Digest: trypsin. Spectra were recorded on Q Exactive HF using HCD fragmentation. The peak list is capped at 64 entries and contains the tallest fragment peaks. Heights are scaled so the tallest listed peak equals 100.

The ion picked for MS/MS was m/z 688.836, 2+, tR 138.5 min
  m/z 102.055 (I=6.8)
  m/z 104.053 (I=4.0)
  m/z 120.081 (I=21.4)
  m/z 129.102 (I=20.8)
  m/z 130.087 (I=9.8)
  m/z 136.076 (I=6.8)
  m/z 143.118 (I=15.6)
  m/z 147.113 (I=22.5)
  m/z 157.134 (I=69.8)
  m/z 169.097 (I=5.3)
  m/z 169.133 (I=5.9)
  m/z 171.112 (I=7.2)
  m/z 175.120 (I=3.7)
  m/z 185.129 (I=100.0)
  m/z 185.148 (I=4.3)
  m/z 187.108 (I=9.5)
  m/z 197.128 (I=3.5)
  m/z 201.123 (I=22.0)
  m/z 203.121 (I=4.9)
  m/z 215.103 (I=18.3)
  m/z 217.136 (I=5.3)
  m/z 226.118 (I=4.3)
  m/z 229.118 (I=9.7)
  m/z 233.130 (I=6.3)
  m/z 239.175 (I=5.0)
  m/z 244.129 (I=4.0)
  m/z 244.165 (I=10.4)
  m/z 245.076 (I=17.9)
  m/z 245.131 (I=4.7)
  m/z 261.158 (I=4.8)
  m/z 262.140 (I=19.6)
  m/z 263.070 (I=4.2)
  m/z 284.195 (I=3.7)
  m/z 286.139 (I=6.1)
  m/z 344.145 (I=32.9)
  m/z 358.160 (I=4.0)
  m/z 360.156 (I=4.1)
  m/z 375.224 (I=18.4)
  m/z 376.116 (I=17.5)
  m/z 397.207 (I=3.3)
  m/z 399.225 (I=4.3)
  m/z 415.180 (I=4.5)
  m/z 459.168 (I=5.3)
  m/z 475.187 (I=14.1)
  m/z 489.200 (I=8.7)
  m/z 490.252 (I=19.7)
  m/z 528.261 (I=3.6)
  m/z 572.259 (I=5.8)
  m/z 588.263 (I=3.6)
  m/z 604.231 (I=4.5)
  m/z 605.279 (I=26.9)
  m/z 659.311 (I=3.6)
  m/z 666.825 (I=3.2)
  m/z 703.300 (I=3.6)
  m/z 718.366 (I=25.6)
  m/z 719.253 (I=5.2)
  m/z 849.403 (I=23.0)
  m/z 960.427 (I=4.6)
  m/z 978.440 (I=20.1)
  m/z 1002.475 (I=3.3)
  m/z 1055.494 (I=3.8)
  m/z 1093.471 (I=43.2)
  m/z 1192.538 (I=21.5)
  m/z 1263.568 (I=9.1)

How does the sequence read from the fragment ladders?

Precursor at m/z 688.836 and 2+, hence neutral mass 1375.657 Da.

y ladder from the C-terminus, baseline water + proton = 19.018:
y1 147.113: +128.095 = K
y2 262.140: +115.027 = D
y3 375.224: +113.084 = L/I
y4 490.252: +115.028 = D
y5 605.279: +115.027 = D
y6 718.366: +113.087 = L/I
y7 849.403: +131.037 = M
y8 978.440: +129.037 = E
y9 1093.471: +115.031 = D
y10 1192.538: +99.067 = V
y11 1263.568: +71.030 = A
Remaining mass between the last y ion and MH+: 113.10 = L/I

Reading from the N-terminal end, the b series starts at a proton (1.007):
b2 185.129: +184.122 = tentatively A + L/I, order unknown
b3 284.195: +99.066 = V
b4 399.225: +115.030 = D
b5 528.261: +129.036 = E
b6 659.311: +131.050 = M

This spectrum was matched to LAVDEMIDDLDK, which has a computed mass of 1375.654 Da. The mass differences alone cannot distinguish L from I.

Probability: 99%
Fragment matches: 185.129 (b2) | 157.134 (a2) | 1093.471 (y9) | 344.145 (internal-VDE) | 605.279 (y5) | 718.366 (y6) | 849.403 (y7) | 147.113 (y1) | 201.123 (internal-ID-CO) | 1192.538 (y10) | 129.102 (y1-H2O) | 978.440 (y8) | 490.252 (y4) | 262.140 (y2) | 375.224 (y3) | 215.103 (internal-VD) | 245.076 (internal-DE) | 376.116 (internal-DEM) | 143.118 (internal-AV-CO) | 475.187 (internal-VDEM) | 130.087 (y1-NH3) | 229.118 (internal-ID) | 187.108 (internal-VD-CO) | 1263.568 (y11) | 489.200 (internal-DEMI) | 171.112 (internal-AV) | 102.055 (immonium E) | 286.139 (internal-AVD) | 217.136 (internal-MI-CO) | 245.131 (internal-MI) | 960.427 (y8-H2O) | 415.180 (internal-AVDE) | 399.225 (b4) | 360.156 (internal-MID) | 244.129 (y2-H2O) | 104.053 (immonium M) | 284.195 (b3) | 588.263 (y10-NH3 2+) | 528.261 (b5) | 659.311 (b6)